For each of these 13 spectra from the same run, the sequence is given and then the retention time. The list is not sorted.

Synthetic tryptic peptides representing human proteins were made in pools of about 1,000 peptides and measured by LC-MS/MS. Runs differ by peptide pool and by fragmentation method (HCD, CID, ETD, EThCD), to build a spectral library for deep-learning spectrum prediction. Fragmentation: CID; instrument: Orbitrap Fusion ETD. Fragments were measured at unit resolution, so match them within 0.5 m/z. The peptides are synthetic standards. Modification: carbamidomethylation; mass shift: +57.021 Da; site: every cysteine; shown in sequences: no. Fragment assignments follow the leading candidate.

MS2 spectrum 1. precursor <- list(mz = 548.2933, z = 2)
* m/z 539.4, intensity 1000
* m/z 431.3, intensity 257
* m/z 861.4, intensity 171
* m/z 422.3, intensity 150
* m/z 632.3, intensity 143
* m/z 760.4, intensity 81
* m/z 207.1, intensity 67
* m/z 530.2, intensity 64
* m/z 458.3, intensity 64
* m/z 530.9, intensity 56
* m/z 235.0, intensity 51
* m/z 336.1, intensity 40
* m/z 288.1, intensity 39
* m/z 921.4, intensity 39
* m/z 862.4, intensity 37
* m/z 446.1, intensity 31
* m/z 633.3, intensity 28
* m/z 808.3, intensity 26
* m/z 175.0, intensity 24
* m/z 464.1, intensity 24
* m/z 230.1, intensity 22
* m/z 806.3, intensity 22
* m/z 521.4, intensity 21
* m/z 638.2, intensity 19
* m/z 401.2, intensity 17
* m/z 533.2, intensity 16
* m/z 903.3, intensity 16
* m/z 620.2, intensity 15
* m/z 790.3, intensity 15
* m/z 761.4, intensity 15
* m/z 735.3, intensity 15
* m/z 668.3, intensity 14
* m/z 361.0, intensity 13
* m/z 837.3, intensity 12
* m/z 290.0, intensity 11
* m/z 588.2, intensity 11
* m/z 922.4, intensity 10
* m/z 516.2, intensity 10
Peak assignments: y1+ at 175.0, a2+ at 207.1, b2+ at 235.0, y2+ at 288.1, b3+ at 336.1, y3+ at 401.2, y8-H2O++ at 422.3, y8++ at 431.3, b4-H2O+ at 446.1, y4+ at 458.3, b4+ at 464.1, b5-H2O+ at 533.2, p-H2O++ at 539.4, b6-H2O+ at 620.2, y6+ at 632.3, y6+ 13C at 633.3, b6+ at 638.2, y7+ at 760.4, y7+ 13C at 761.4, b8-H2O+ at 790.3, b8+ at 808.3, y8+ at 861.4, y8+ 13C at 862.4, b9-H2O+ at 903.3, b9+ at 921.4, b9+ 13C at 922.4
Likeliest peptide: SFTQSSGLIR
Conf.: very high, 99%
Runners-up: none
Recorded at 28.5 min

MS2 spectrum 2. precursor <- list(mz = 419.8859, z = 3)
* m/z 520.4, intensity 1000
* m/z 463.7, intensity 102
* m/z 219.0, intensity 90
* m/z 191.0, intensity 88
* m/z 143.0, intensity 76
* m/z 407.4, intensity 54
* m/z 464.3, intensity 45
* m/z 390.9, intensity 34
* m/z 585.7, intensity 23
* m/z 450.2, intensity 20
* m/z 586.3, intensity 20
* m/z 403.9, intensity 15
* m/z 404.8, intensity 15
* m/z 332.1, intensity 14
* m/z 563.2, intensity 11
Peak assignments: a2+ at 191.0, b2+ at 219.0, b3+ at 332.1, y9+++ at 390.9, y6++ at 407.4, y3+ at 450.2, y7++ at 463.7, y8++ at 520.4, y4+ at 563.2, y9++ at 585.7
Likeliest peptide: SMILHLLCDR
Conf.: very high, 99%
Runners-up: none
Recorded at 40.8 min

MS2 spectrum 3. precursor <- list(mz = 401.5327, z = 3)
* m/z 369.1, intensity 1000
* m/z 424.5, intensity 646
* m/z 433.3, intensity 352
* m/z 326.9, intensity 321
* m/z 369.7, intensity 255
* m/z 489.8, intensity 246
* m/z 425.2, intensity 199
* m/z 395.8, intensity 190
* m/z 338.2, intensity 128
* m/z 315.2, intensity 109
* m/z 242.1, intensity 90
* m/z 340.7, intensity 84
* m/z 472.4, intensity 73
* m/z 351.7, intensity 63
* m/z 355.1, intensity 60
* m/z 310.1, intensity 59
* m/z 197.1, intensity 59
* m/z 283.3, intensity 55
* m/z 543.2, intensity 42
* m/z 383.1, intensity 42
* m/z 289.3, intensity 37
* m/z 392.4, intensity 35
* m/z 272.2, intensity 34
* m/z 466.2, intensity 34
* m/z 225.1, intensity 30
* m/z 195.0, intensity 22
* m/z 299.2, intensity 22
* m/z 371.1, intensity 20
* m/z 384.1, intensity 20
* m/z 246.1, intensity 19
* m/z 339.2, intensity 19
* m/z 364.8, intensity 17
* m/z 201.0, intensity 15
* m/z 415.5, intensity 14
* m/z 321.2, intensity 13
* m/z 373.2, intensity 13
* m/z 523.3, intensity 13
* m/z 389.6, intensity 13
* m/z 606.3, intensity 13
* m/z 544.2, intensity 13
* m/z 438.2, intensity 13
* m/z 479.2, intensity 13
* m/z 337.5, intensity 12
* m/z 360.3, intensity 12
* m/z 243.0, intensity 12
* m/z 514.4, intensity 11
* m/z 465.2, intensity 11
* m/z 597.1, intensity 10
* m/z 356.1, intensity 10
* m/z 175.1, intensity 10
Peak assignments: a2+ at 197.1, b2+ at 225.1, y4++ at 272.2, a3+ at 310.1, y8+++ at 326.9, b3+ at 338.2, y5++ at 340.7, y6++ at 369.1, y3+ at 383.1, p-H2O+++ at 395.8, y7++ at 433.3, b4+ at 466.2, y8++ at 489.8, y4+ at 543.2, y4+ 13C at 544.2
Likeliest peptide: (-17.03)-QLLQGHCHAR
Conf.: very high, 99%
Runners-up: none
Recorded at 18.6 min

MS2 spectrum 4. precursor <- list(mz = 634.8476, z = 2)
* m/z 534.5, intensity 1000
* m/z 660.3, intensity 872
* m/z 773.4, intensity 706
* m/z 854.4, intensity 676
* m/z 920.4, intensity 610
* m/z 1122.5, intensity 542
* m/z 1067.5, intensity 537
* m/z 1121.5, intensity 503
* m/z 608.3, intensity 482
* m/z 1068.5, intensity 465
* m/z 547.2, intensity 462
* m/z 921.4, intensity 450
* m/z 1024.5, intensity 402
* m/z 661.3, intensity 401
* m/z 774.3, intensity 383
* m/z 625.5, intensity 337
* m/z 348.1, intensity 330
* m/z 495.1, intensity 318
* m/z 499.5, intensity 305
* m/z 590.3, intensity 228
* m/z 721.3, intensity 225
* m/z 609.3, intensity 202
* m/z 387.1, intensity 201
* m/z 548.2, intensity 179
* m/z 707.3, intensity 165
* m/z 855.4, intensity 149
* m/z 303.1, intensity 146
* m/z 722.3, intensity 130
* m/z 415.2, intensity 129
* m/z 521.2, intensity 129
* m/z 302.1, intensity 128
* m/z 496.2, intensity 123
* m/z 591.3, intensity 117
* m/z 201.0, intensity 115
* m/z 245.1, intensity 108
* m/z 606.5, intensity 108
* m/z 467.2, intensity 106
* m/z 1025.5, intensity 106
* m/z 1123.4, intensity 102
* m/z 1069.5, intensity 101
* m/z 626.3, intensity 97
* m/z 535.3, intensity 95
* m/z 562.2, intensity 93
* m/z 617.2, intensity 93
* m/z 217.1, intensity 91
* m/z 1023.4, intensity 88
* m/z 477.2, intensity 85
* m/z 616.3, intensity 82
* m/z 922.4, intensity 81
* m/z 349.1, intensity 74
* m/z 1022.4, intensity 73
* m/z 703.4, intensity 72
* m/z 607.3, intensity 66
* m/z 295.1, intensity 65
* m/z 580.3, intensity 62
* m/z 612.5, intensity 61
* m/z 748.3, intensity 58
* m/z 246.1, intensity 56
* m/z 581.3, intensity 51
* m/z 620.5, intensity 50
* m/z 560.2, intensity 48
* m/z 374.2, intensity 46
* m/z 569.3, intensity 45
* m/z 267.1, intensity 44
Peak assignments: a2+ at 217.1, b2+ at 245.1, b3+ at 302.1, y3+ at 374.2, a4+ at 387.1, b4+ at 415.2, y4+ at 521.2, b5+ at 562.2, y9++ at 569.3, p-H2O++ at 625.5, y5+ at 707.3, b6+ at 748.3, y6+ at 854.4, y6+ 13C at 855.4, y8+ at 1024.5, y8+ 13C at 1025.5, b9+ at 1122.5, b9+ 13C at 1123.4
Likeliest peptide: MLGIFWFNIK
Conf.: very high, 99%
Runners-up: none
Recorded at 59.6 min

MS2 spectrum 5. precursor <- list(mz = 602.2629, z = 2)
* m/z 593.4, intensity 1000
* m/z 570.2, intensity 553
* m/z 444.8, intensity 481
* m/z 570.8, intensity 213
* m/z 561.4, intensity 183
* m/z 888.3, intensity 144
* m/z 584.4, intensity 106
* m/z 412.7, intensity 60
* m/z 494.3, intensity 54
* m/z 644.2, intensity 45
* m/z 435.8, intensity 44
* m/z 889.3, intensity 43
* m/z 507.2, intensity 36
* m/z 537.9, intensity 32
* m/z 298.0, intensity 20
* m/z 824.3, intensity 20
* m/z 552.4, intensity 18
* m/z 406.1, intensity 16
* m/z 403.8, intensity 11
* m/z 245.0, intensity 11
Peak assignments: b3-H2O+ at 298.0, y3+ at 406.1, y7-H2O++ at 435.8, y7++ at 444.8, y8++ at 494.3, y4+ at 507.2, y9++ at 537.9, p-H2O++ at 593.4, y5+ at 644.2, y7+ at 888.3, y7+ 13C at 889.3
Likeliest peptide: ESVPM(+15.99)HTCAR
Conf.: very high, 99%
Runners-up: none
Recorded at 11.0 min

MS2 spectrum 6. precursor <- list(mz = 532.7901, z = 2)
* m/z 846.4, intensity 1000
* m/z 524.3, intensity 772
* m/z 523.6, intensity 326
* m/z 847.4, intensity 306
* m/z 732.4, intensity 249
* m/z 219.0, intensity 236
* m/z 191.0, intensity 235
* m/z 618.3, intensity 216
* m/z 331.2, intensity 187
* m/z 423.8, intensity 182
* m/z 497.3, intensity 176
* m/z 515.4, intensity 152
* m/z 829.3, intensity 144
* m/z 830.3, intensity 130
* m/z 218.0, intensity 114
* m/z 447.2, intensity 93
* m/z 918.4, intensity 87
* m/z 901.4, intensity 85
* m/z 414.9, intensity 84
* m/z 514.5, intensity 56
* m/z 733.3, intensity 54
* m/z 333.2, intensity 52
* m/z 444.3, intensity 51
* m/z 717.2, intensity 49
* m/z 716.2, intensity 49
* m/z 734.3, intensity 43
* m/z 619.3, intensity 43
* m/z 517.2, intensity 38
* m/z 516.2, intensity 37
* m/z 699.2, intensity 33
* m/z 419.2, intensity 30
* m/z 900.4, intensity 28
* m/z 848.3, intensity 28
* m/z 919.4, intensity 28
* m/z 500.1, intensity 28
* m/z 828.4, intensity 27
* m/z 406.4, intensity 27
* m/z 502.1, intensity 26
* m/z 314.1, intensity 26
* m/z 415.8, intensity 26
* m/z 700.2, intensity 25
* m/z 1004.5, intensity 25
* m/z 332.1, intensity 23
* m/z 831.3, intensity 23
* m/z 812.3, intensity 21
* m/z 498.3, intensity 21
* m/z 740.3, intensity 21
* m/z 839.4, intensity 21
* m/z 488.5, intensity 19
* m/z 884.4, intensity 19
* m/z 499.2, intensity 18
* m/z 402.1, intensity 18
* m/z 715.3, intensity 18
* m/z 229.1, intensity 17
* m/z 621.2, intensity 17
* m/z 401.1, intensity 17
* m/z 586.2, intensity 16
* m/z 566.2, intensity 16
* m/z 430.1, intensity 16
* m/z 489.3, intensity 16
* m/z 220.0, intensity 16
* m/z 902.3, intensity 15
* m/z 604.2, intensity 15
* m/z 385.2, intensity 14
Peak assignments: a2+ at 191.0, y2+ at 218.0, b2+ at 219.0, y3-NH3+ at 314.1, y3+ at 331.2, b3+ at 333.2, y8-H2O++ at 414.9, a4+ at 419.2, y8++ at 423.8, b4-NH3+ at 430.1, y4+ at 444.3, b4+ at 447.2, y9++ at 497.3, b5-NH3+ at 517.2, p-H2O++ at 523.6, y6+ at 618.3, y6+ 13C at 619.3, b6+ at 621.2, b7-H2O+ at 716.2, b7-NH3+ at 717.2, y7+ at 732.4, y7+ 13C at 733.3, b7+ at 734.3, y8-H2O+ at 828.4, b8-H2O+ or y8-NH3+ at 829.3, y8+ at 846.4, b9-H2O+ at 900.4, b9-NH3+ at 901.4, b9-NH3+ 13C at 902.3, b9+ at 918.4, b9+ 13C at 919.4
Likeliest peptide: AFNNSSILAK
Conf.: very high, 99%
Runners-up: none
Recorded at 27.7 min

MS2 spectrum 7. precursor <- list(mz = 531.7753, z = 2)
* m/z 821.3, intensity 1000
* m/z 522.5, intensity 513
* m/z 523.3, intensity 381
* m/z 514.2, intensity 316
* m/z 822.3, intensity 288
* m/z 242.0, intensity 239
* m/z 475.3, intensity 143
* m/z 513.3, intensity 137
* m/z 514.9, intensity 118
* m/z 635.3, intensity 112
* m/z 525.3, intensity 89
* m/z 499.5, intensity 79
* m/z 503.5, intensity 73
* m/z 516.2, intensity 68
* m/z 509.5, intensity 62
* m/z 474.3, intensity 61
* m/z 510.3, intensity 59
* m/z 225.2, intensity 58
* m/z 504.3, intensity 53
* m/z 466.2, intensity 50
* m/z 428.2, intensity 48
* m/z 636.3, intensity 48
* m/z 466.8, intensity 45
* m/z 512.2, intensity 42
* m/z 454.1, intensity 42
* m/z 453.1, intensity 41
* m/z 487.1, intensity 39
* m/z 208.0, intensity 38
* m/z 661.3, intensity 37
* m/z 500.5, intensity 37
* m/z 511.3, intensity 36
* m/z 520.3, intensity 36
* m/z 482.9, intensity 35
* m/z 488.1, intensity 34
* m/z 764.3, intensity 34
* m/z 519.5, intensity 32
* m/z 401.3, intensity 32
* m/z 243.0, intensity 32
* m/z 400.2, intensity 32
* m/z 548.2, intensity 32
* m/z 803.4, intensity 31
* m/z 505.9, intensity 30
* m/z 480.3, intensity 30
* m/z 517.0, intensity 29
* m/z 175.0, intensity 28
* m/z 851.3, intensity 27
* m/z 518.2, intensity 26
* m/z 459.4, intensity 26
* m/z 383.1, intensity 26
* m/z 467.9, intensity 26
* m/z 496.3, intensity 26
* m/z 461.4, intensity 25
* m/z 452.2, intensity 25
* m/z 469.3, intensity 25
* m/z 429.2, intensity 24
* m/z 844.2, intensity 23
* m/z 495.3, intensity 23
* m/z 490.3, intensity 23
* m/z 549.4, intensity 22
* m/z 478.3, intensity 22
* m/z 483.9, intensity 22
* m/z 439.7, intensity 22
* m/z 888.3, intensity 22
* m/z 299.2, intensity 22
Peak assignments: b2+ at 242.0, b3+ at 299.2, a4+ at 400.2, b4+ at 428.2, y9++ at 475.3, p-H2O++ at 522.5, y5+ at 548.2, y6+ at 635.3, y6+ 13C at 636.3, y7+ at 764.3, y8+ at 821.3, y8+ 13C at 822.3
Likeliest peptide: LQGESSNSIK
Conf.: very high, 99%
Runners-up: none
Recorded at 12.1 min

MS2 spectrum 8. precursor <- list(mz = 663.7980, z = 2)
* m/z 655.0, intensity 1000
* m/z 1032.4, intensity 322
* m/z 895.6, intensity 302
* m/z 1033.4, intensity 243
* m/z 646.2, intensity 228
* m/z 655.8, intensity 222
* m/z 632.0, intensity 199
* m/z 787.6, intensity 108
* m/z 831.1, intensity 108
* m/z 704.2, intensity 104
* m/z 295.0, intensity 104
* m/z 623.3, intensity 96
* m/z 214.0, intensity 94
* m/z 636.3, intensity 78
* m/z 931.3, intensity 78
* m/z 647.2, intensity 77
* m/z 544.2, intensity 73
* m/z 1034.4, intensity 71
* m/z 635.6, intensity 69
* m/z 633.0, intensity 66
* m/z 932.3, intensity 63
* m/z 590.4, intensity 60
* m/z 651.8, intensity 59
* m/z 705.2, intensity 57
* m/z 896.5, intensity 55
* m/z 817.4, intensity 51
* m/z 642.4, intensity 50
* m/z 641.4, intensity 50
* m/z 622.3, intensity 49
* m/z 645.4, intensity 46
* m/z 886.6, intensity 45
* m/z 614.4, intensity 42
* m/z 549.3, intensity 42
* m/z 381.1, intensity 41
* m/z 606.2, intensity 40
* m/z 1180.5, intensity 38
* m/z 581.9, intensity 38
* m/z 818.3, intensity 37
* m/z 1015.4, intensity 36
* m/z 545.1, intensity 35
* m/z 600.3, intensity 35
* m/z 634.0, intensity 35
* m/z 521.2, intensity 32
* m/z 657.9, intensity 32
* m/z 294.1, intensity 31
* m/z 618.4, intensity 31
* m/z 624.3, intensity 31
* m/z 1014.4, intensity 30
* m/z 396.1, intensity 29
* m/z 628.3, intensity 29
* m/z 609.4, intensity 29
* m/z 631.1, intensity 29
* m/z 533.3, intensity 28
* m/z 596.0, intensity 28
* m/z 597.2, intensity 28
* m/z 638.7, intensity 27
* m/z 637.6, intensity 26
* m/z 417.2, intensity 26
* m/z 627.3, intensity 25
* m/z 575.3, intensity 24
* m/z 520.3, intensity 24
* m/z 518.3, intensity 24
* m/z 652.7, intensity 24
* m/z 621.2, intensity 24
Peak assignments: y2+ at 294.1, b2+ at 295.0, y3+ at 381.1, b3+ at 396.1, y4+ at 544.2, y4+ 13C at 545.1, b5-NH3+ at 606.2, b5+ at 623.3, b5+ 13C at 624.3, p-H2O++ at 655.0, y5+ at 704.2, y5+ 13C at 705.2, y6+ at 817.4, y7+ at 931.3, y8-H2O+ at 1014.4, y8+ at 1032.4, b8+ at 1033.4, b8+ 13C at 1034.4, b9+ at 1180.5
Likeliest peptide: FM(+15.99)TNLCYSFK
Conf.: very high, 99%
Runners-up: none
Recorded at 34.4 min

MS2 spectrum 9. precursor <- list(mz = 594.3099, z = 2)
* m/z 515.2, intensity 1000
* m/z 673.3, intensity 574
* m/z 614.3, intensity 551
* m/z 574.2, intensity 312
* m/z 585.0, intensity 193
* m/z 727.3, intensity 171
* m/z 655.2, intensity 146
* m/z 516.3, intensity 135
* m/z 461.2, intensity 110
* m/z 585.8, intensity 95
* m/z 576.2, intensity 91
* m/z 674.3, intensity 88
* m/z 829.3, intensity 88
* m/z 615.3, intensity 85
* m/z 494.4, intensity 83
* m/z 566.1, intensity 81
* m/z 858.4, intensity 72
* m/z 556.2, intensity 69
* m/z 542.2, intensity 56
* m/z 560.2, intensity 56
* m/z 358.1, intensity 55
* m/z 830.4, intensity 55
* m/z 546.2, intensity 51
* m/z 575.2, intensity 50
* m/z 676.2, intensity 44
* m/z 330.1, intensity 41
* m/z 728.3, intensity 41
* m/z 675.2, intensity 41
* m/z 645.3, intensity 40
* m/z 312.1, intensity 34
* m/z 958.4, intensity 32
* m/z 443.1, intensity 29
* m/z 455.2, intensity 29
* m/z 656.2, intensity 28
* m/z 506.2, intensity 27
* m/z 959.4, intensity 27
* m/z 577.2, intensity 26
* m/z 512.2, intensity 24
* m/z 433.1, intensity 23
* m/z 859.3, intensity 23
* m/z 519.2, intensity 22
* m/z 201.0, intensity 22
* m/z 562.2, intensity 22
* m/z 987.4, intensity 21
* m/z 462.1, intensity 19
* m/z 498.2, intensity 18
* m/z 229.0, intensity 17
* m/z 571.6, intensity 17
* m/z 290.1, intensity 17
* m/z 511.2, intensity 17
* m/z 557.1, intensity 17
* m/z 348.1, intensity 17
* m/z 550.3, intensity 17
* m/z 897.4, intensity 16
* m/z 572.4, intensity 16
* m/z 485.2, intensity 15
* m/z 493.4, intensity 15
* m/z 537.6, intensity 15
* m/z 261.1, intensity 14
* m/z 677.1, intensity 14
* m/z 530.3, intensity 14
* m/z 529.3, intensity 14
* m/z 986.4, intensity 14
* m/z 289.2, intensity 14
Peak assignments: b2+ at 201.0, b3-H2O+ at 312.1, b3+ at 330.1, a4+ at 433.1, b4-H2O+ at 443.1, b4+ at 461.2, b4+ 13C at 462.1, y8++ at 494.4, y4+ at 515.2, y4+ 13C at 516.3, a5+ at 546.2, b5-H2O+ at 556.2, b5-H2O+ 13C at 557.1, b5+ at 574.2, b5+ 13C at 575.2, p-H2O++ at 585.0, y5+ at 614.3, y5+ 13C at 615.3, a6+ at 645.3, b6-H2O+ at 655.2, b6-H2O+ 13C at 656.2, b6+ at 673.3, b6+ 13C at 674.3, y6+ at 727.3, y6+ 13C at 728.3, y7+ at 858.4, y7+ 13C at 859.3, y8+ at 987.4
Likeliest peptide: LSEMIVPENR
Conf.: very high, 99%
Runners-up: none
Recorded at 30.2 min

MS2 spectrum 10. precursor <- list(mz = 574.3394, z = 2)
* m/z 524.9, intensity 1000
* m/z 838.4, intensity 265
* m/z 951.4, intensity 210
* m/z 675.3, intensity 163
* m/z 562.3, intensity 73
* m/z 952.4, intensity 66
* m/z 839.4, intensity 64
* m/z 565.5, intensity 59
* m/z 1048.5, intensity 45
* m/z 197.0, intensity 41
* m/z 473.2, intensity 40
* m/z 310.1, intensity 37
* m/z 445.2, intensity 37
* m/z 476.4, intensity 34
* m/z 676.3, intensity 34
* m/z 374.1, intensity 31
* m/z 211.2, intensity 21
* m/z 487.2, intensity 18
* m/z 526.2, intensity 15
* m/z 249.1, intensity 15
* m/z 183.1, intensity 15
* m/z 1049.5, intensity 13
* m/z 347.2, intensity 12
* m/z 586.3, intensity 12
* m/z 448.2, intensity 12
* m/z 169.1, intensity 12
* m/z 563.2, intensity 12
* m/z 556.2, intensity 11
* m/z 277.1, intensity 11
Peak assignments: b2+ at 197.0, b3+ at 310.1, y3+ at 347.2, a4+ at 445.2, y4+ at 448.2, b4+ at 473.2, y8++ at 476.4, y9++ at 524.9, y5+ at 562.3, y5+ 13C at 563.2, p-H2O++ at 565.5, b5+ at 586.3, y6+ at 675.3, y6+ 13C at 676.3, y7+ at 838.4, y7+ 13C at 839.4, y8+ at 951.4, y8+ 13C at 952.4, y9+ at 1048.5, y9+ 13C at 1049.5
Likeliest peptide: VPLYLNTSLK
Conf.: very high, 99%
Runners-up: none
Recorded at 37.8 min

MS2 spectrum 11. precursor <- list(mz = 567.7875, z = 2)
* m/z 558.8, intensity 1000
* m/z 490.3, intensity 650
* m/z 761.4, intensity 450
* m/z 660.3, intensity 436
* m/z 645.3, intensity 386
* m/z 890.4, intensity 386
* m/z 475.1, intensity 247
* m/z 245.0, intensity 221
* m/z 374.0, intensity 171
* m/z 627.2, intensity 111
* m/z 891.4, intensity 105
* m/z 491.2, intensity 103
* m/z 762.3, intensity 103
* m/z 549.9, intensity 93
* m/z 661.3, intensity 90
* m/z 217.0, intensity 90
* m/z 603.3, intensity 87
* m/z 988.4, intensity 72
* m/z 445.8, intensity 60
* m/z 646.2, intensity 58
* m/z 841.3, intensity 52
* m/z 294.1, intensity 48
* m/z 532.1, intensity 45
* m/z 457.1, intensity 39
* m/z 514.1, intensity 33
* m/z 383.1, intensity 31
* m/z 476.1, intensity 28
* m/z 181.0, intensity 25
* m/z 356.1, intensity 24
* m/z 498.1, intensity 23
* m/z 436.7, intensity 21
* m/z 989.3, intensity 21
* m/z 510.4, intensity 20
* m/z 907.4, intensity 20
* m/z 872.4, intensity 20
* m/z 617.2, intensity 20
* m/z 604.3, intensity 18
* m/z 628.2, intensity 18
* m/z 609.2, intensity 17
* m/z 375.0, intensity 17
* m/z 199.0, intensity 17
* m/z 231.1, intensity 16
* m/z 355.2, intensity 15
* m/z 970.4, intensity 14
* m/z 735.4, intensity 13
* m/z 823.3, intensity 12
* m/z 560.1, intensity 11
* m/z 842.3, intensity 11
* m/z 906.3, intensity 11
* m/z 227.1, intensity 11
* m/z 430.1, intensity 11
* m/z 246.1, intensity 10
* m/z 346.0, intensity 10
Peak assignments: a2+ at 217.0, b2+ at 245.0, y2+ at 294.1, b3-H2O+ at 356.1, b3+ at 374.0, b3+ 13C at 375.0, y8-H2O++ at 436.7, y8++ at 445.8, b4-H2O+ at 457.1, b4+ at 475.1, b4+ 13C at 476.1, y4+ at 490.3, y4+ 13C at 491.2, y9++ at 510.4, b5-H2O+ at 514.1, b5+ at 532.1, p-H2O++ at 558.8, y5+ at 603.3, y5+ 13C at 604.3, b6-H2O+ at 627.2, b6-H2O+ 13C at 628.2, b6+ at 645.3, b6+ 13C at 646.2, y6+ at 660.3, y6+ 13C at 661.3, y7+ at 761.4, y7+ 13C at 762.3, b8+ at 841.3, b8+ 13C at 842.3, y8+ at 890.4, y8+ 13C at 891.4, b9-H2O+ at 970.4, b9+ at 988.4, b9+ 13C at 989.3
Likeliest peptide: DEETGLPVFK
Conf.: very high, 99%
Runners-up: none
Recorded at 37.6 min

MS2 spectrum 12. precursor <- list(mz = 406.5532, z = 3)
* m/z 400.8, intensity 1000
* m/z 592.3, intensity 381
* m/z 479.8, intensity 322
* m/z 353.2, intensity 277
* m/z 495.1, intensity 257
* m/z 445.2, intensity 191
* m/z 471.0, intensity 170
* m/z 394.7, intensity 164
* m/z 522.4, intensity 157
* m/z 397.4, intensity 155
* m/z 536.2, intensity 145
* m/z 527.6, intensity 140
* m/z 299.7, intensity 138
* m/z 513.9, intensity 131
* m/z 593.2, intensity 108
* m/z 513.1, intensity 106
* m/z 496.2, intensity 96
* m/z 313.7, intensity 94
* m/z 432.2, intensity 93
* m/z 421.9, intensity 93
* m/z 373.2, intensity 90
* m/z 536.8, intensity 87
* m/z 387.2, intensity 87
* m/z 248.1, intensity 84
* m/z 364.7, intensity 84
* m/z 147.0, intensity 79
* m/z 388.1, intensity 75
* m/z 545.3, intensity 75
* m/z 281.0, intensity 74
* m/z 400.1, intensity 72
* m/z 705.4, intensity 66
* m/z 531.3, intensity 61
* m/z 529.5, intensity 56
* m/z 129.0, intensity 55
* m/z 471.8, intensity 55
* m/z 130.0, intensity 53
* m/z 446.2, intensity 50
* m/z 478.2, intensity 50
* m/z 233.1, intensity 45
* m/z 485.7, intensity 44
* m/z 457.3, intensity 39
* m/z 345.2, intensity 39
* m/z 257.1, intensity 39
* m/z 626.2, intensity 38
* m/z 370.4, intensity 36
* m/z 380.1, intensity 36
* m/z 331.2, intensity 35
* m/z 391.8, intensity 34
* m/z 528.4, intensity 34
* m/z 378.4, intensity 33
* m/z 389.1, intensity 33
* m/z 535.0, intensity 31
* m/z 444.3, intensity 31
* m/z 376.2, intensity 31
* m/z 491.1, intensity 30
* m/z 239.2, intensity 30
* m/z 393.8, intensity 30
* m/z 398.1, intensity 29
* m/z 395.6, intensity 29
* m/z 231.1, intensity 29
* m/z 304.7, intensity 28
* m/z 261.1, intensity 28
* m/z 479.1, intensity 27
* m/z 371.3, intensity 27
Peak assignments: y1+ at 147.0, b2+ at 248.1, b5++ at 313.7, y3+ at 331.2, y6++ or y9+++ at 353.2, b3+ at 376.2, b6++ at 387.2, p-H2O+++ at 400.8, y7++ at 421.9, y4+ at 445.2, y4+ 13C at 446.2, b8++ at 479.8, b4-H2O+ at 495.1, b4+ at 513.1, b9++ at 536.2, y5+ at 592.3, y5+ 13C at 593.2, b5+ at 626.2, y6+ at 705.4
Likeliest peptide: CSKHIFNAIK
Conf.: very high, 99%
Runners-up: none
Recorded at 18.4 min

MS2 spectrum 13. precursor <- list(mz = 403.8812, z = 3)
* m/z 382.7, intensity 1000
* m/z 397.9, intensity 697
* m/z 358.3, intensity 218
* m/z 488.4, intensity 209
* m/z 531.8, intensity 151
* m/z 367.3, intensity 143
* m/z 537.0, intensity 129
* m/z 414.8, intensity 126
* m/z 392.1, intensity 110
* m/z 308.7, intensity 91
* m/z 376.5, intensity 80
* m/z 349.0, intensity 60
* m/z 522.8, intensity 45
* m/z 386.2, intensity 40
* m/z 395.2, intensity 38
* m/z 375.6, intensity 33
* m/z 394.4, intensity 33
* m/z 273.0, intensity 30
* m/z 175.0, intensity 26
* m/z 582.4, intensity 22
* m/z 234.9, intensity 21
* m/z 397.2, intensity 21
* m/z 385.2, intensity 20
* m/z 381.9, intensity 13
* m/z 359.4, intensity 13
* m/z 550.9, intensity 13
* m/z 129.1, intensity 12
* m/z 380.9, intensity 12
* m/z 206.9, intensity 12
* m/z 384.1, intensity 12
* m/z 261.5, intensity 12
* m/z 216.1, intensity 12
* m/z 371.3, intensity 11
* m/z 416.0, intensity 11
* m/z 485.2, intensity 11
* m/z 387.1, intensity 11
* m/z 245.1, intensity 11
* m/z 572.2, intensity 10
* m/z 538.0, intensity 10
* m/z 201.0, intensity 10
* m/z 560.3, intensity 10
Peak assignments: y1+ at 175.0, b2+ at 234.9, y5++ at 308.7, y6++ at 358.3, p-H2O+++ at 397.9, y7++ at 414.8, y8++ at 488.4, y9-H2O++ at 522.8, y9++ at 531.8
Likeliest peptide: M(+15.99)SFLVSKPER
Conf.: very high, 99%
Runners-up: none
Recorded at 23.2 min